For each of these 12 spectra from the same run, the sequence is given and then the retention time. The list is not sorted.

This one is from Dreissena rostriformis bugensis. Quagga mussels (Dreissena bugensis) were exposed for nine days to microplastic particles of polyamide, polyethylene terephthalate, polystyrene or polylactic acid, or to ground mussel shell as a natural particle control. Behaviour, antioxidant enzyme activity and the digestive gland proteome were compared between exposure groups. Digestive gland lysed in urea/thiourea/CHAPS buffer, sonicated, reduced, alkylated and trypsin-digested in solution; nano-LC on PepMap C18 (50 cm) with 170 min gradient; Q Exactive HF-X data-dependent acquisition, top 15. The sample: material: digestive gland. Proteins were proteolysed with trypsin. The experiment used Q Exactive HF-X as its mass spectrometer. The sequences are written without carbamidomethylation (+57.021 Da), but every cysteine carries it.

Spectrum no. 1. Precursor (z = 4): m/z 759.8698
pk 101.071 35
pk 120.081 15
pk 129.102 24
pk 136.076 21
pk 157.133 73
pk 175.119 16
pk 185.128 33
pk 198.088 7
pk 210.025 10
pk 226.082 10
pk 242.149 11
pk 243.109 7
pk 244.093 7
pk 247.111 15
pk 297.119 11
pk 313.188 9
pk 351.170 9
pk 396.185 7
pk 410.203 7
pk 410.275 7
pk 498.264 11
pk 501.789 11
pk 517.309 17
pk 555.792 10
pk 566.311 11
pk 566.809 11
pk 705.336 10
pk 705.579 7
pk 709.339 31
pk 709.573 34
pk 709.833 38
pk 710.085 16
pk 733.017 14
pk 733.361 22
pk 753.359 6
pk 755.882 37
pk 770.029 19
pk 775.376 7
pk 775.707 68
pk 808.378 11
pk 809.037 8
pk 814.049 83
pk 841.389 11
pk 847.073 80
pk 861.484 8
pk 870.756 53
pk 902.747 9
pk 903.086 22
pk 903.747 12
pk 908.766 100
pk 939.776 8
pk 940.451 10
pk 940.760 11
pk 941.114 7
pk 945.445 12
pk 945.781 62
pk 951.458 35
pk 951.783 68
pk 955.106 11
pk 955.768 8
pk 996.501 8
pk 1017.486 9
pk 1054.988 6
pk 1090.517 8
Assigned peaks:
* 175.119 = y1
* 517.309 = y4
* 501.789 = y8^2+
* 566.311 = y9^2+
* 755.882 = y12^2+
* 709.339 = y17^3+
* 733.017 = y18^3+
* 775.707 = y19^3+
* 814.049 = y20^3+
* 847.073 = y21^3+
* 870.756 = y22^3+
* 908.766 = y23^3+
* 951.458 = y24^3+
* 185.128 = b2
* 313.188 = b3
* 498.264 = b5
* 1054.988 = y17-NH3^2+
* 1090.517 = y18-NH3^2+
* 410.203 = b4-NH3
* 157.133 = a2
* 242.149 = internal LQ
* 243.109 = internal QN
* 244.093 = internal DQ
* 101.071 = immonium Q
* 136.076 = immonium Y
* 566.809 = y9^2+ isotope
Possible sequences:
* ALQNAVDQASQREDSYEETIRDLTQR (very high)
tR = 103.8 min

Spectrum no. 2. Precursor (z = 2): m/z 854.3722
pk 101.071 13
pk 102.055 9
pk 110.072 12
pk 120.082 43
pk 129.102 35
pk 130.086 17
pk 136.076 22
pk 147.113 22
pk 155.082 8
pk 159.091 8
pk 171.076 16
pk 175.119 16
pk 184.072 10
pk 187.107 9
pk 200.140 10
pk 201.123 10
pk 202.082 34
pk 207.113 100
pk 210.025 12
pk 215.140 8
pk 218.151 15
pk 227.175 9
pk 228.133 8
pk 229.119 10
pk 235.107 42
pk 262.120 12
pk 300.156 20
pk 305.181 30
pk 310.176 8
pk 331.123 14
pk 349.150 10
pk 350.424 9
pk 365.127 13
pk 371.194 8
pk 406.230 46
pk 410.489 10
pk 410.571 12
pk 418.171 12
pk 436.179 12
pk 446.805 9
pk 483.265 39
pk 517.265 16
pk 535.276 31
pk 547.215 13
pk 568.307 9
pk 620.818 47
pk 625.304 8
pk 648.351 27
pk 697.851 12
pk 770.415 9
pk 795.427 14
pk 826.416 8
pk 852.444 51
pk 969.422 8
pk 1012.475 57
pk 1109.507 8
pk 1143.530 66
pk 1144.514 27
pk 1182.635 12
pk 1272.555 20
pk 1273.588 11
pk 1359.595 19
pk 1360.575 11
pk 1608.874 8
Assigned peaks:
* 147.113 = y1
* 218.151 = y2
* 305.181 = y3
* 406.230 = y4
* 535.276 = y5
* 648.351 = y6
* 795.427 = y7
* 852.444 = y8
* 1012.475 = y9
* 1143.530 = y10
* 1272.555 = y11
* 1359.595 = y12
* 235.107 = b2
* 349.150 = b3
* 436.179 = b4
* 129.102 = y1-H2O
* 130.086 = y1-NH3
* 200.140 = y2-H2O
* 201.123 = y2-NH3
* 517.265 = y5-H2O
* 418.171 = b4-H2O
* 547.215 = b5-H2O
* 207.113 = a2
* 184.072 = internal NS-H2O
* 202.082 = internal NS
* 262.120 = internal FN
* 331.123 = internal NSE
* 365.127 = internal CGF
* 102.055 = immonium E
* 120.082 = immonium F
Possible sequences:
* SFNSEMCGFLETSAK (very high)
tR = 108.4 min

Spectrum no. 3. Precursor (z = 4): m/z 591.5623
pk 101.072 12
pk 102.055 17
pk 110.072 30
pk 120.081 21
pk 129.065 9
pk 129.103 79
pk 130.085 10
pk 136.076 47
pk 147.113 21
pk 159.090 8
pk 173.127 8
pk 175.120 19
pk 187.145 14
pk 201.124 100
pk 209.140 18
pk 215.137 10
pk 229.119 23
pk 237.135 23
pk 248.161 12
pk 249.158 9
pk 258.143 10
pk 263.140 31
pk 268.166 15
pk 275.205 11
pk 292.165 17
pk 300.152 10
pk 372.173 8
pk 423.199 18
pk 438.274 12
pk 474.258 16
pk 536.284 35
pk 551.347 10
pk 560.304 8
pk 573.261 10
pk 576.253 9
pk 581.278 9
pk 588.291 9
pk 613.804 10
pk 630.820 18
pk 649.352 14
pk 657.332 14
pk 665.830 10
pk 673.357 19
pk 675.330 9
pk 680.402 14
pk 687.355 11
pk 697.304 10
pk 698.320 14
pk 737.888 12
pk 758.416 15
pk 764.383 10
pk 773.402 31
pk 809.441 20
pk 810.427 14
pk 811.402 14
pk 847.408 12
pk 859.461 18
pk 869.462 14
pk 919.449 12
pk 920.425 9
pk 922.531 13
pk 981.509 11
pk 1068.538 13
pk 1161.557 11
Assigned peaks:
* 147.113 = y1
* 275.205 = y2
* 438.274 = y3
* 551.347 = y4
* 680.402 = y5
* 809.441 = y6
* 922.531 = y7
* 237.135 = b2
* 423.199 = b4
* 536.284 = b5
* 869.462 = b8
* 613.804 = b11^2+
* 657.332 = b12^2+
* 129.103 = y1-H2O
* 130.085 = y1-NH3
* 560.304 = y9-H2O^2+
* 675.330 = y11-NH3^2+
* 209.140 = a2
* 101.072 = immonium Q
* 102.055 = immonium E
* 110.072 = immonium H
* 136.076 = immonium Y
Possible sequences:
* HVGELLGYKNDSQLEELYKK (very high)
tR = 79.2 min

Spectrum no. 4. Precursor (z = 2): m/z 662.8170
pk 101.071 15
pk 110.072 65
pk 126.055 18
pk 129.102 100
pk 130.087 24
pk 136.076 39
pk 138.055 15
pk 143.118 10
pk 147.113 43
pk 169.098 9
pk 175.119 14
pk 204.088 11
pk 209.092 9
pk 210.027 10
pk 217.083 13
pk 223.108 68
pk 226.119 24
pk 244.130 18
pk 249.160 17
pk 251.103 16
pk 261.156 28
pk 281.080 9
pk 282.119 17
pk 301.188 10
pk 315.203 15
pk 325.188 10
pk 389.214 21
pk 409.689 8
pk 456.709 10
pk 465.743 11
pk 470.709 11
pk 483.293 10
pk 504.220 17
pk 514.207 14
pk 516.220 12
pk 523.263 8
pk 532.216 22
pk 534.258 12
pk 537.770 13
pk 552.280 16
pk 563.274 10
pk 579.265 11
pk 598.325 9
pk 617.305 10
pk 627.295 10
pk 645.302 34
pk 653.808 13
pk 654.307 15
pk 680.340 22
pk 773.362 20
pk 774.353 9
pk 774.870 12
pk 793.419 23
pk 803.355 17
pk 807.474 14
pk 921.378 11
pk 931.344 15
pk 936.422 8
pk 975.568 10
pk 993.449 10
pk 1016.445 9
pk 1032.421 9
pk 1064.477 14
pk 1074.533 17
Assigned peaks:
* 147.113 = y1
* 261.156 = y2
* 389.214 = y4
* 552.280 = y5
* 680.340 = y6
* 793.419 = y7
* 465.743 = y8^2+
* 1074.533 = y10
* 537.770 = y10^2+
* 251.103 = b2
* 532.216 = b5
* 645.302 = b6
* 773.362 = b7
* 936.422 = b8
* 993.449 = b9
* 1064.477 = b10
* 129.102 = y1-H2O
* 130.087 = y1-NH3
* 244.130 = y2-NH3
* 514.207 = b5-H2O
* 627.295 = b6-H2O
* 223.108 = a2
* 504.220 = a5
* 617.305 = a6
* 653.808 = prec-H2O^2+
* 654.307 = prec-NH3^2+
* 282.119 = internal GSH
* 101.071 = immonium Q
* 110.072 = immonium H
* 136.076 = immonium Y
Possible sequences:
* SYGSHLQYGANK (very high)
tR = 35.7 min

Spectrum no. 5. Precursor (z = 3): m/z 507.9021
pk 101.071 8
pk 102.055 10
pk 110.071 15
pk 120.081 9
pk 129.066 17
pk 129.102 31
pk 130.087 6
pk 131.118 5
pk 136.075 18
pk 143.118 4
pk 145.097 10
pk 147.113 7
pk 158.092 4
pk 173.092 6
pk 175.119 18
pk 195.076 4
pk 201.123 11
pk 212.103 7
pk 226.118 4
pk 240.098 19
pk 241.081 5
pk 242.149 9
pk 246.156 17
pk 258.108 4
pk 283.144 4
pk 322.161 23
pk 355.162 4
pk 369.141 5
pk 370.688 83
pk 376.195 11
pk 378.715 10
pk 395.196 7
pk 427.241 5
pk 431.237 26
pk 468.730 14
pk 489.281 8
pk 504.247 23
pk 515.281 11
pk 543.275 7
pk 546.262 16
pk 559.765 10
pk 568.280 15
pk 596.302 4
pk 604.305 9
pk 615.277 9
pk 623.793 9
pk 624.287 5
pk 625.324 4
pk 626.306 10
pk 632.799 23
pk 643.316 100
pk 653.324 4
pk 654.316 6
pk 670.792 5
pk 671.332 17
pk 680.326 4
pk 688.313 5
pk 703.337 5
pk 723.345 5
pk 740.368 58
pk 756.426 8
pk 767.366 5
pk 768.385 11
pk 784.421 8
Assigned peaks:
* 175.119 = y1
* 246.156 = y2
* 504.247 = y4
* 395.196 = y6^2+
* 468.730 = y7^2+
* 568.280 = y9^2+
* 632.799 = y10^2+
* 258.108 = b2
* 158.092 = y1-NH3
* 615.277 = y5-H2O
* 559.765 = y9-NH3^2+
* 623.793 = y10-H2O^2+
* 624.287 = y10-NH3^2+
* 688.313 = y11-NH3^2+
* 240.098 = b2-H2O
* 241.081 = b2-NH3
* 369.141 = b3-H2O
* 102.055 = a1
* 101.071 = immonium Q
* 120.081 = immonium F
Possible sequences:
* EQEQAFREEEAR (very high)
Probable second peptide in the scan: GVHGEHSDSKGGIYDISNR (4+, m/z 507.74): y3 376.195, y4 489.281, y5 604.305, y6 767.366
tR = 36.9 min

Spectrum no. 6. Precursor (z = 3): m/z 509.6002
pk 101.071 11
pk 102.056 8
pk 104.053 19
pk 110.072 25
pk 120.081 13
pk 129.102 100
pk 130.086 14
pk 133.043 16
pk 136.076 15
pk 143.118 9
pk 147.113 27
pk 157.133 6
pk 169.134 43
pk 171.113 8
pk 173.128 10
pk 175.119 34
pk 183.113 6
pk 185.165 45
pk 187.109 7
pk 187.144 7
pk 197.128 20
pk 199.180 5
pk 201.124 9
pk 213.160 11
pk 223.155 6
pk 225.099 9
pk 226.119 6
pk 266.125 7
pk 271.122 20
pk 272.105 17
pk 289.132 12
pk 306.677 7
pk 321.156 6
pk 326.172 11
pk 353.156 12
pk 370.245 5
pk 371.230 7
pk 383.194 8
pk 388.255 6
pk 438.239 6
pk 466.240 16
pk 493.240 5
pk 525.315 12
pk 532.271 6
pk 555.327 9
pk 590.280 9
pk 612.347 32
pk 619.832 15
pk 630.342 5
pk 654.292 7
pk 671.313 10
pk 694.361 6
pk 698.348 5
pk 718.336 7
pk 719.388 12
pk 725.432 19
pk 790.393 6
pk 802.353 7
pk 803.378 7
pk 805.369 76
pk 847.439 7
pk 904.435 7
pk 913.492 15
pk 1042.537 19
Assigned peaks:
* 147.113 = y1
* 388.255 = y3
* 525.315 = y4
* 612.347 = y5
* 306.677 = y5^2+
* 725.432 = y6
* 913.492 = y8
* 1042.537 = y9
* 619.832 = y11^2+
* 289.132 = b2
* 671.313 = b6
* 802.353 = b7
* 129.102 = y1-H2O
* 130.086 = y1-NH3
* 370.245 = y3-H2O
* 371.230 = y3-NH3
* 271.122 = b2-H2O
* 272.105 = b2-NH3
* 654.292 = b6-NH3
* 133.043 = a1
* 326.172 = internal PVE
* 353.156 = internal SHQ
* 383.194 = internal PVEG
* 466.240 = internal LSHQ
* 101.071 = immonium Q
* 102.056 = immonium E
* 104.053 = immonium M
* 110.072 = immonium H
Possible sequences:
* CKPVEGMLSHQLK (very high)
tR = 50.1 min

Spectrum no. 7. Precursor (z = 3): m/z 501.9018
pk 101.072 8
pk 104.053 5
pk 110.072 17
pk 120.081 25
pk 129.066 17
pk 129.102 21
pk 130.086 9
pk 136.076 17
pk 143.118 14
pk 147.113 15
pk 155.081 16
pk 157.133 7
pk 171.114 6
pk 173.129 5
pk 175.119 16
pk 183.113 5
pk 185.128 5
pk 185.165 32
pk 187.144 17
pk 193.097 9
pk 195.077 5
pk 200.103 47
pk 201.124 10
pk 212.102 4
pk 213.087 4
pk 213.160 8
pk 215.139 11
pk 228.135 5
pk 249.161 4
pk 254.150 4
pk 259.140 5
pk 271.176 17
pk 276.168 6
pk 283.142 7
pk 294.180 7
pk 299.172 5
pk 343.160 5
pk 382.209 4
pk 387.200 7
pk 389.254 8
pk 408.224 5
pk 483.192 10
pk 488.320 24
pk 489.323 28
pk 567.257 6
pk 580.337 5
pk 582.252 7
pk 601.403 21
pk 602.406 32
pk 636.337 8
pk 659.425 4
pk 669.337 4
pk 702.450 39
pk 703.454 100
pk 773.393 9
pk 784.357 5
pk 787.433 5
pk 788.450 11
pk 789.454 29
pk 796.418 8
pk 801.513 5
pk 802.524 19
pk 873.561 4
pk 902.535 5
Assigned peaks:
* 147.113 = y1
* 294.180 = y2
* 408.224 = y3
* 636.337 = y5
* 773.393 = y6
* 387.200 = y6^2+
* 567.257 = y9^2+
* 129.102 = y1-H2O
* 130.086 = y1-NH3
* 276.168 = y2-H2O
* 582.252 = b5-H2O
* 483.192 = b8-H2O^2+
* 101.072 = a1
* 104.053 = immonium M
* 110.072 = immonium H
* 120.081 = immonium F
Possible sequences:
* QELDNMHDINFK (very high)
tR = 72.4 min

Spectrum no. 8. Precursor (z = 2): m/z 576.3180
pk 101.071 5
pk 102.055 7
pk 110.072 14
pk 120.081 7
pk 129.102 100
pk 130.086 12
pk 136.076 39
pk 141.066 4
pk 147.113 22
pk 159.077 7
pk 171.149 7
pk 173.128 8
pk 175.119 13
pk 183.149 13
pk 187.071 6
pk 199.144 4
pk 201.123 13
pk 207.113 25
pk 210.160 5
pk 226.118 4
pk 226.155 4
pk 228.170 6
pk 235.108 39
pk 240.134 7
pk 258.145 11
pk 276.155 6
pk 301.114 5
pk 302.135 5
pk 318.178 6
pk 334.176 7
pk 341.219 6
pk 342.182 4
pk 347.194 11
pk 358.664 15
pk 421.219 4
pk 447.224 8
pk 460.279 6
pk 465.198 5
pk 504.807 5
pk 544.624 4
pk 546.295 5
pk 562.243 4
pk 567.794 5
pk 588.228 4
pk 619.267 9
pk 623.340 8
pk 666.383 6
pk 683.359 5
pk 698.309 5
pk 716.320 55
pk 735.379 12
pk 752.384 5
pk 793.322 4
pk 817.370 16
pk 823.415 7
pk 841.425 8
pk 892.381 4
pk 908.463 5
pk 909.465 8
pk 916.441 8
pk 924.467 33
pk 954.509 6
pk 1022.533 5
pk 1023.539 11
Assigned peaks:
* 147.113 = y1
* 276.155 = y2
* 347.194 = y3
* 460.279 = y4
* 623.340 = y5
* 752.384 = y6
* 823.415 = y7
* 924.467 = y8
* 1023.539 = y9
* 228.170 = b2
* 129.102 = y1-H2O
* 130.086 = y1-NH3
* 258.145 = y2-H2O
* 210.160 = b2-H2O
* 302.135 = internal TAE
* 465.198 = internal TAEY
* 102.055 = immonium E
* 136.076 = immonium Y
Possible sequences:
* KVTAEYLAEK (very high)
Probable second peptide in the scan: YAVTPGDEGGGK (2+, m/z 575.77): b2 235.108, y4 318.178, b3 334.176, y6 562.243, y7 619.267, y8 716.320, y9 817.370, y10 916.441
tR = 41.3 min

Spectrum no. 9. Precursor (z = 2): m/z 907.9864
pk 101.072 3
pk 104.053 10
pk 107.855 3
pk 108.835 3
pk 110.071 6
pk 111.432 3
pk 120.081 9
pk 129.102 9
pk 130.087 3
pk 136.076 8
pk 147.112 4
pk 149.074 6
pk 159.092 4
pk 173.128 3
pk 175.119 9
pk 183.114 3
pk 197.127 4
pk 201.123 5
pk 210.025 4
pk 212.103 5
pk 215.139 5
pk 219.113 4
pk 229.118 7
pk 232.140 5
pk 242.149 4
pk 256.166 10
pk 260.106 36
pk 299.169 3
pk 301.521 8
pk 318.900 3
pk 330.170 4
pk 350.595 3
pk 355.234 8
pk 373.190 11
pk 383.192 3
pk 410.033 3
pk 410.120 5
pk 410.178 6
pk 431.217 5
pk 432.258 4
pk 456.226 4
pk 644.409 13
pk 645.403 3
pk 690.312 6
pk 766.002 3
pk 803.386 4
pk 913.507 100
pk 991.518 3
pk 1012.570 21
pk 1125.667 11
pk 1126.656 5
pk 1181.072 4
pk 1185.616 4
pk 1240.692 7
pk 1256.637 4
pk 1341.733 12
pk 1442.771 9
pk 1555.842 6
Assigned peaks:
* 175.119 = y1
* 232.140 = y2
* 432.258 = y4
* 644.409 = y6
* 913.507 = y9
* 1012.570 = y10
* 1125.667 = y11
* 1240.692 = y12
* 1341.733 = y13
* 1442.771 = y14
* 260.106 = b2
* 373.190 = b3
* 690.312 = b6
* 456.226 = b4-H2O
* 173.128 = internal SI-CO
* 183.114 = internal SI-H2O
* 197.127 = internal VP
* 201.123 = internal SI
* 215.139 = internal LT
* 229.118 = internal DL
* 242.149 = internal QL
* 383.192 = internal PGDI
* 101.072 = immonium Q
* 104.053 = immonium M
Possible sequences:
* MQLTTDLVPGDIVSIGR (very high)
tR = 135.8 min

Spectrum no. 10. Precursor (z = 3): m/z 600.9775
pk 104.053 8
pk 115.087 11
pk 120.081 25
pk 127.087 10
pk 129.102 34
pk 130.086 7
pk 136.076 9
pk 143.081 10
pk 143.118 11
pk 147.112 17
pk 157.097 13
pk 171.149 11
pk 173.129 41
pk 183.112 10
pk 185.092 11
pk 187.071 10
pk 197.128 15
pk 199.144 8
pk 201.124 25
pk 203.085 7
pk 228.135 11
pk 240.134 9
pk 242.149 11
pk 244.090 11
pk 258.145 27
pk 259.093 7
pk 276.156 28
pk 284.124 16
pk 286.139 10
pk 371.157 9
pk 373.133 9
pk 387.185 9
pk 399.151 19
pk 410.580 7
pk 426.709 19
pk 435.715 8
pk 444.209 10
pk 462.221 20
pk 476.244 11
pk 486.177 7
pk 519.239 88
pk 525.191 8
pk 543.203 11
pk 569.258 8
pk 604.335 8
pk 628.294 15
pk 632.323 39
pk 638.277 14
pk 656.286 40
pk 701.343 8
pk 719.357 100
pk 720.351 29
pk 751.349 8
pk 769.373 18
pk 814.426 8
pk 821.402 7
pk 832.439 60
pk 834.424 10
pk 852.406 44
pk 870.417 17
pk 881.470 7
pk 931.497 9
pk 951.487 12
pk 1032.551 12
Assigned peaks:
* 147.112 = y1
* 276.156 = y2
* 462.221 = y4
* 519.239 = y5
* 632.323 = y6
* 719.357 = y7
* 832.439 = y8
* 931.497 = y9
* 1032.551 = y10
* 185.092 = b2
* 371.157 = b4
* 486.177 = b5
* 543.203 = b6
* 656.286 = b7
* 769.373 = b8
* 870.417 = b9
* 129.102 = y1-H2O
* 130.086 = y1-NH3
* 258.145 = y2-H2O
* 387.185 = y3-H2O
* 444.209 = y4-H2O
* 701.343 = y7-H2O
* 814.426 = y8-H2O
* 525.191 = b6-H2O
* 638.277 = b7-H2O
* 751.349 = b8-H2O
* 852.406 = b9-H2O
* 951.487 = b10-H2O
* 157.097 = a2
* 228.135 = a3
* 628.294 = a7
* 173.129 = internal TV-CO
* 183.112 = internal TV-H2O
* 187.071 = internal AD
* 201.124 = internal TV
* 244.090 = internal GGE
* 259.093 = internal EE
* 284.124 = internal PAD
* 286.139 = internal DGL
* 373.133 = internal GGEE
* 399.151 = internal PADD
* 569.258 = internal PADDGL
Possible sequences:
* SPADDGLLTVLSLGGEEK (very high)
tR = 144.2 min

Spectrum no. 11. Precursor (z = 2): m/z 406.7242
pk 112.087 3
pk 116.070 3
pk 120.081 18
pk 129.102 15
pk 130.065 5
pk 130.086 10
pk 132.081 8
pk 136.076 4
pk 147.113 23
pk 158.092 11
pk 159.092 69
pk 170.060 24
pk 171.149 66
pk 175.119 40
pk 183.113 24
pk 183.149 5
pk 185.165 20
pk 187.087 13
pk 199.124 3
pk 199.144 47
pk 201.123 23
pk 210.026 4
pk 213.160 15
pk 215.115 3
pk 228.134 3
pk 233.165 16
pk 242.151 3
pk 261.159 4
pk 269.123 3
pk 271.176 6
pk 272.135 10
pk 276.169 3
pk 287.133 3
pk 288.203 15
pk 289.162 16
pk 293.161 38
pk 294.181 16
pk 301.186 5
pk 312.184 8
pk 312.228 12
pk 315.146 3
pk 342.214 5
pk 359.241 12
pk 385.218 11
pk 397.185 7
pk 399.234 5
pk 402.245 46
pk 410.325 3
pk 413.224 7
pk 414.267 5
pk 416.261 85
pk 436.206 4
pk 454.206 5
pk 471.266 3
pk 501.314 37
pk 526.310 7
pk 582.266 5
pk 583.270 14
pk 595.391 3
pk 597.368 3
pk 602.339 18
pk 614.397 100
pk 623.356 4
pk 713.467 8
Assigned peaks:
* 175.119 = y1
* 288.203 = y2
* 359.241 = y3
* 416.261 = y4
* 602.339 = y5
* 397.185 = b3
* 454.206 = b4
* 158.092 = y1-NH3
* 271.176 = y2-NH3
* 342.214 = y3-NH3
* 399.234 = y4-NH3
* 293.161 = y5-NH3^2+
* 183.113 = a2
* 242.151 = internal GAL
* 315.146 = internal WGA
* 112.087 = immonium R-NH3
* 159.092 = immonium W
Possible sequences:
* (pyro)-QVWGALR (very high)
tR = 73.9 min

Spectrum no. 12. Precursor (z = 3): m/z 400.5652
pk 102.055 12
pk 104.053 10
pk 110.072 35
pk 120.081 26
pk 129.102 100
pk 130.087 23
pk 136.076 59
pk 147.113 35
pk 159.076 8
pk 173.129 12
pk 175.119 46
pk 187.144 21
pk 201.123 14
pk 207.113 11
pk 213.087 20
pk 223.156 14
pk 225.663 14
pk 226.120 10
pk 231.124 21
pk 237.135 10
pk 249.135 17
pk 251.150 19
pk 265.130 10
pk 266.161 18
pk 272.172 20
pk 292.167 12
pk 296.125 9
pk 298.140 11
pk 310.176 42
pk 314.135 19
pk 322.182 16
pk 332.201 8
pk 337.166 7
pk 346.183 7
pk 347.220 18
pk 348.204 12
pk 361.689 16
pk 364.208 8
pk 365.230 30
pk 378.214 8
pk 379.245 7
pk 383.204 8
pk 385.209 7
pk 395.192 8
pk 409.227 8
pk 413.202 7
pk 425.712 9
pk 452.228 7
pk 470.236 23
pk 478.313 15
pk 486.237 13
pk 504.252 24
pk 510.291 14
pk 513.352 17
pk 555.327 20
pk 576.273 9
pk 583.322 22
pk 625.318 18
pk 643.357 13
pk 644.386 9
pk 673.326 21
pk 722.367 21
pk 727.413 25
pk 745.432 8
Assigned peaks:
* 147.113 = y1
* 310.176 = y2
* 510.291 = y4
* 625.318 = y5
* 722.367 = y6
* 361.689 = y6^2+
* 266.161 = b2
* 365.230 = b3
* 478.313 = b4
* 129.102 = y1-H2O
* 130.087 = y1-NH3
* 292.167 = y2-H2O
* 409.227 = y7-H2O^2+
* 249.135 = b2-NH3
* 347.220 = b3-H2O
* 348.204 = b3-NH3
* 296.125 = internal PDT-H2O
* 314.135 = internal PDT
* 413.202 = internal PDTV
* 110.072 = immonium H
* 136.076 = immonium Y
Possible sequences:
* KHVLPDTVYK (very high)
tR = 40.1 min